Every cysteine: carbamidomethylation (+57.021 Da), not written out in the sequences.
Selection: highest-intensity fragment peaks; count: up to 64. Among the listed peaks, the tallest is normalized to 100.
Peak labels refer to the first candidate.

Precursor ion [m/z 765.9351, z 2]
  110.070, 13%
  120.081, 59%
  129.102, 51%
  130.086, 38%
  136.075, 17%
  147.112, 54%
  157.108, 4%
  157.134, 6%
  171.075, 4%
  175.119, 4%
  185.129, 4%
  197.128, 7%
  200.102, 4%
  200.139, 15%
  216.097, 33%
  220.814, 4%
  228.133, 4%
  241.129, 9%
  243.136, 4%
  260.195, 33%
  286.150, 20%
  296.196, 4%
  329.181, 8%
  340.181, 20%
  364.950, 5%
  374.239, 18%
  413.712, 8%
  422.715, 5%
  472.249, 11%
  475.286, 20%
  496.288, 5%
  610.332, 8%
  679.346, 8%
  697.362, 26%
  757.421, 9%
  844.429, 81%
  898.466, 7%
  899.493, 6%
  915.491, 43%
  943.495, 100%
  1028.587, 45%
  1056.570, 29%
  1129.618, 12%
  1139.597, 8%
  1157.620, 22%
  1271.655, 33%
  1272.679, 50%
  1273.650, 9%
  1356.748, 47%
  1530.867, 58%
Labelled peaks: 147.112 is y(1)+ +K, 260.195 is y(2)+ +I, 374.239 is y(3)+ +N, 475.286 is y(4)+ +T, 286.150 is b(2)+ +RE, 496.288 is b(4)+ +PL, 610.332 is b(5)+ +N, 697.362 is b(6)+ +S, 844.429 is b(7)+ +F, 422.715 is b(7)++, 943.495 is b(8)+ +V, 472.249 is b(8)++, 1056.570 is b(9)+ +I, 1157.620 is b(10)+ +T, 1271.655 is b(11)+ +N, 129.102 is y(1)-H2O+, 130.086 is y(1)-NH3+, 1356.748 is y(12)-H2O+, 679.346 is b(6)-H2O+, 340.181 is b(6)-H2O++, 413.712 is b(7)-H2O++, 1028.587 is a(9)+, 757.421 is prec-NH3++, 1530.867 is prec+, 200.139 is internal LN-CO, 216.097 is internal TN, 228.133 is internal LN, 329.181 is internal ITN, 120.081 is immonium F
Peptide call: REPLNSFVITNIK [confident]
Formula: C69H115N19O20
Calculated mass: 1529.8566 Da
Matched intensity: 80%
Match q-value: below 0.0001
From protein: Sodium pump decarboxylase, gamma subunit (HMPREF9195_01428, A0AA87NQB4)
Location: 89-101

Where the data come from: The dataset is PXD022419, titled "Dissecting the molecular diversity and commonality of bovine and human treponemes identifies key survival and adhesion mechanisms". The sample: material: cell pellet. The protease used was trypsin. Spectra from Q Exactive.